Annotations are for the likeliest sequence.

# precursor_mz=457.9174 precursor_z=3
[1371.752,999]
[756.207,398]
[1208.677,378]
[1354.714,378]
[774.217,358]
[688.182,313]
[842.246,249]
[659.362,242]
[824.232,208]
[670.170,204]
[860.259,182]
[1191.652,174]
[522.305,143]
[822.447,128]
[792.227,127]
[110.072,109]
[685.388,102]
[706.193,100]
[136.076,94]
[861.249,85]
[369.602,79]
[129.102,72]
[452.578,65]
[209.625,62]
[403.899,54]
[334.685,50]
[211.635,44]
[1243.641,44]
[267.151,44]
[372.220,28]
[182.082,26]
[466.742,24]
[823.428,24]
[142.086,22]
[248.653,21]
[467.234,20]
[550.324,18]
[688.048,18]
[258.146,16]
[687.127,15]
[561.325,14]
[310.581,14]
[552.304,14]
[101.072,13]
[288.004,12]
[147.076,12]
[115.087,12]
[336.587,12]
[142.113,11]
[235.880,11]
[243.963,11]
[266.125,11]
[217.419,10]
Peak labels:
| m/z | ion |
|---|---|
| 659.362 | y5 |
| 522.305 | y4 |
| 110.072 | imm(H) |
| 136.076 | imm(Y) |
| 211.635 | b3^2 |
| 1243.641 | y9 |
| 267.151 | b4-NH3^2 |
| 182.082 | y1 |
| 467.234 | y7-NH3^2 |
| 550.324 | b4 |
| 101.072 | imm(Q) |
Proposed peptides:
* KRHQYHIRAY (prob. 0.90)
Modifications: none | Formula: C62H94N22O14 | Precursor mass error: -1.2 ppm | Intensity explained: 14% | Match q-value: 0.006 | Source protein: Glutamine synthetase (GLUL, P15104) | Measured neutral mass: 1370.730 Da | Order not fixed by the main ion series: R2-H3, I7-A9

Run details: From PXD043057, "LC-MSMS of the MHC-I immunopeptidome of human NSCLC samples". The sample was obtained from Homo sapiens. Recorded for this sample: material: lung tumor tissue; clinical group: non-small cell lung carcinoma; extract: MHC class I immunoprecipitation (W6/32), eluted peptides. Enzyme field: none; sample not digested. MS/MS acquired on orbitrap.